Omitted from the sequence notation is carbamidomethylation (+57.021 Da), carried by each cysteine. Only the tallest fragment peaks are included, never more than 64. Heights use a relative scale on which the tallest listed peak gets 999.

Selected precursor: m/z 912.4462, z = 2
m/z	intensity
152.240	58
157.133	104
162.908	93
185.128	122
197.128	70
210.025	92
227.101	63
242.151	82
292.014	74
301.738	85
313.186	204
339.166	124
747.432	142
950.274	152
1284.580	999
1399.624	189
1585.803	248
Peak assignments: 1284.580 = y10, 185.128 = b2 +AI, 313.186 = b3 +Q, 157.133 = a2, 242.151 = int IQ
Peptide: AIQLNPQNAVYYCNR
Chance of being right: 0.60
Other candidates: anything else [0.40]
Neutral mass: 1822.878 Da

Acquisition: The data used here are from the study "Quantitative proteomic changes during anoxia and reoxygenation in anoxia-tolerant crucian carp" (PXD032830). Recorded for this sample: organism: Carassius carassius. The digestion used trypsin. Data acquired on Q Exactive.